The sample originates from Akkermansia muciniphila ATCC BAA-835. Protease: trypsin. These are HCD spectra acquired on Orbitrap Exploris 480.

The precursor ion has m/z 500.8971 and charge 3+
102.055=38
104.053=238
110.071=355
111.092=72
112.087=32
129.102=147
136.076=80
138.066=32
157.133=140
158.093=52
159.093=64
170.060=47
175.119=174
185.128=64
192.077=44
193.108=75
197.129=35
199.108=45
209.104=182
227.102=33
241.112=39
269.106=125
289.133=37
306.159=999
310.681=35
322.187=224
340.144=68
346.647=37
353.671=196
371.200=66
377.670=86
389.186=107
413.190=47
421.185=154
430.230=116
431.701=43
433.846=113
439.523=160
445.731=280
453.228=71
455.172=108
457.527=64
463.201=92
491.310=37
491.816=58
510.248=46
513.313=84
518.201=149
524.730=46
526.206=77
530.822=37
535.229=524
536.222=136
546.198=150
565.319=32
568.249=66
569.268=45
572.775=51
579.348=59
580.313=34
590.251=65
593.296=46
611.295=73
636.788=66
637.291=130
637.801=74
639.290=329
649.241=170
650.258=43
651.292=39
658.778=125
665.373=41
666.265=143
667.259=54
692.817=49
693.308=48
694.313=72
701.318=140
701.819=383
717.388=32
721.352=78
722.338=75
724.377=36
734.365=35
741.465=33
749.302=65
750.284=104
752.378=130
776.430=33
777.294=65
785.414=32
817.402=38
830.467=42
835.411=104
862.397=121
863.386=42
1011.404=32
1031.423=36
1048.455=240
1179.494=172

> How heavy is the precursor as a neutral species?
Result 1499.669 Da; calc: (m/z − 1.00728) × 3.

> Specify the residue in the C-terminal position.
Arginine, symbol R.

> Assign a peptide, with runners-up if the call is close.
IAHMGELT[-18.0106]MNDMR
Estimated confidence: strong
Alternative assignments: none

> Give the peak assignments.
y2 at 306.159, y4 at 535.229, Imm-H at 110.071, b6 at 639.290, y9 at 1048.455, Imm-M at 104.053, b3 at 322.187, int. AH at 209.104, y1 at 175.119, y10 at 1179.494, y5-NH3 at 649.241, y11^3 at 439.523, y3 at 421.185, y4-NH3 at 518.201, y5 at 666.265, a2 at 157.133, b7 at 752.378, int. HM at 269.106, y11^2 at 658.778, y7 at 862.397, int. HMGE at 455.172, b8 at 835.411, y12^3 at 463.201, a6 at 611.295, b4 at 453.228, int. AHM at 340.144, y6 at 749.302, y10^2 at 590.251, b2 at 185.128, y1-NH3 at 158.093, b5 at 510.248, y9^2 at 524.730, y7^2 at 431.701, int. HM-CO at 241.112, Imm-E at 102.055, b8-H2O at 817.402, y2-NH3 at 289.133, a7 at 724.377, y9-NH3 at 1031.423, b7-H2O at 734.365, int. LT[-18.0106] at 197.129, Imm-R-NH3 at 112.087